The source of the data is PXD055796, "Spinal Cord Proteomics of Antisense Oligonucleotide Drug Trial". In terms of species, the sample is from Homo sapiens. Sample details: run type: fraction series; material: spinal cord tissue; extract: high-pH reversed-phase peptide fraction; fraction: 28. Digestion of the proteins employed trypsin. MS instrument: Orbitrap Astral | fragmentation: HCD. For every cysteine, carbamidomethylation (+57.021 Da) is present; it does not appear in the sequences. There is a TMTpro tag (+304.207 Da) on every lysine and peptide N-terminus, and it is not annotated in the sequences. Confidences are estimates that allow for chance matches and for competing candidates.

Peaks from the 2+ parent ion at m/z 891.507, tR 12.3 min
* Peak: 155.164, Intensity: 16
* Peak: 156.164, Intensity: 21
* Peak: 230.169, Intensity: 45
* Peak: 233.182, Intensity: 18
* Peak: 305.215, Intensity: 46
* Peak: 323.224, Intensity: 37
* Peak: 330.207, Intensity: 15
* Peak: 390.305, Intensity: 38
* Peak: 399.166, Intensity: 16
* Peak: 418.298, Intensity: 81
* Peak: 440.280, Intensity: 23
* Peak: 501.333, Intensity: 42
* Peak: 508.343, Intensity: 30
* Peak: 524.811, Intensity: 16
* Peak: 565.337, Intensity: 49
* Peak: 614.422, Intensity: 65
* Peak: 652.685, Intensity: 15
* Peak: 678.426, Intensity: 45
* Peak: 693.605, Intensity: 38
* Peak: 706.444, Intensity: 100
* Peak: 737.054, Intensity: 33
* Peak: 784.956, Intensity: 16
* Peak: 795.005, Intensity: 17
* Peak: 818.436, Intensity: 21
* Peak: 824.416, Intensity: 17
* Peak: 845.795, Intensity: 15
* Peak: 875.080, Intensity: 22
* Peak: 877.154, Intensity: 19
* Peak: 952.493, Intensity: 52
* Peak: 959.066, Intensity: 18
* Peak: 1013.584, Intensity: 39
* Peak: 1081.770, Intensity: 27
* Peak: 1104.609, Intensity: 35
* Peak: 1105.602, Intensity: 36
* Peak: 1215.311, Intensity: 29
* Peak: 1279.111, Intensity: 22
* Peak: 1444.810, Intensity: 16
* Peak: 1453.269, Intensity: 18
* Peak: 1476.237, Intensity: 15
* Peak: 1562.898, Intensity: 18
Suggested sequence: IM[+15.9949]LPWDPTGK - confident, 99%
PTMs: oxidation on M2
Chemical formula: C70[13C]14H134N14[15N]4O21S
Explained intensity: 44%
Cleavages seen: 5 of 9
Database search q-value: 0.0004
Species: Homo sapiens
Neutral mass: 1780.999 Da
Order not shown by the fragments: P4-D6, P7-T8, G9-K10
Fragment annotation:
305.215 cleaved tag
390.305 a1
399.166 internal PWD
418.298 b1
508.343 y2
565.337 b2
614.422 b3-CH4SO
678.426 b3
706.444 y4
1104.609 y7
1105.602 y7 M+1